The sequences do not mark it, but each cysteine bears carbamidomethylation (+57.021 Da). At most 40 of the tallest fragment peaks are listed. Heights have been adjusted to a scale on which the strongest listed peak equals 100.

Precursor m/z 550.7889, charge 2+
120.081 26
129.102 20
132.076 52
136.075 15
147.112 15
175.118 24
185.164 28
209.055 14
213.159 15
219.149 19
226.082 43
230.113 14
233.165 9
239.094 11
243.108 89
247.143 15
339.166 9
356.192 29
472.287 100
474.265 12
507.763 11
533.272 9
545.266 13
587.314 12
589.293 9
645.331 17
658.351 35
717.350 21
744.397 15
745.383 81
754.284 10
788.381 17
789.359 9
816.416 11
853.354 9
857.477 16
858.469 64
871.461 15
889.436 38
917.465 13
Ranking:
1. NQLSADPVTR | 99%
Theoretical neutral mass: 1099.5622 Da
Explained intensity: 49%
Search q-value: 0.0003
Observed mass: 1099.563 Da
Interpreted peaks:
y1+ +R	175.118
y4+ +PVT	472.287
y5+ +D	587.314
y6+ +A	658.351
y7+ +S	745.383
y8+ +L	858.469
b2+ +NQ	243.108
b3+ +L	356.192
b2-NH3+	226.082
b3-NH3+	339.166
Looks chimeric with: SPTVQDVEAR, 2+, precursor 551.28. Ions: y4+ 474.265, y5+ 589.293, y6+ 717.350, y7+ 816.416, y8+ 917.465

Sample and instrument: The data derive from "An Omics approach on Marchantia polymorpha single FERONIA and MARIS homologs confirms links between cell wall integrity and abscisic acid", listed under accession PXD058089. In terms of species, the sample is from Marchantia polymorpha. Sample conditions: run type: fraction series; material: thallus with rhizoids; pooled conditions: Tak-1, Tak-2, Mpfer-1, Mpmri-1; extract: strong cation exchange fractionation; fraction: SCX fraction 5. Digestion: trypsin. Fragmentation: HCD; instrument: Q Exactive Plus.